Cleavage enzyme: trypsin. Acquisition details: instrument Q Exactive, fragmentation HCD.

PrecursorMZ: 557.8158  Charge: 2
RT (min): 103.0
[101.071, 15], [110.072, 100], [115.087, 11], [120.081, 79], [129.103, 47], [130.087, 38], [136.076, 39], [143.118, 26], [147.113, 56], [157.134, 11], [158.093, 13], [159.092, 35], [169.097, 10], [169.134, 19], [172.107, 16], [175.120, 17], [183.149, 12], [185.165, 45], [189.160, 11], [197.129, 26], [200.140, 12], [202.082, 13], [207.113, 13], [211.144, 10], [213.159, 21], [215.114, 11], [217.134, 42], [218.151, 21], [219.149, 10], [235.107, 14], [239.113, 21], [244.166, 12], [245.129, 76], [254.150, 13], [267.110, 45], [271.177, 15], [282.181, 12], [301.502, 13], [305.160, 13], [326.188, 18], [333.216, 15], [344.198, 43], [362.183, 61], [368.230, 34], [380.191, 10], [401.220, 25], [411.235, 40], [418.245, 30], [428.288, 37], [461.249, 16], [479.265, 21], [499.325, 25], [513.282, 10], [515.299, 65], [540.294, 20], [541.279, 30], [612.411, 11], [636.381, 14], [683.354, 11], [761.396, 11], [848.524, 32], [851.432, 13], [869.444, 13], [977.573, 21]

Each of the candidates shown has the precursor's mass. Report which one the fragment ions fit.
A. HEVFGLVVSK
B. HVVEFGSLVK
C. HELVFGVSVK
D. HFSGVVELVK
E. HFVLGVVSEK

The answer is C. Ion matches (b and y): 6 for A, 3 for B, 11 for C, 3 for D and 2 for E.

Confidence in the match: 0.99
Peak identities:
110.072 → immonium H
120.081 → immonium F
129.103 → y(1)-H2O
130.087 → y(1)-NH3
147.113 → y(1)
239.113 → a(2)
267.110 → b(2)
333.216 → y(3)
362.183 → b(3)-H2O
368.230 → y(7)++
380.191 → b(3)
461.249 → b(4)-H2O
479.265 → b(4)
636.381 → y(6)
683.354 → b(6)
848.524 → y(8)
851.432 → b(8)-H2O
869.444 → b(8)
977.573 → y(9)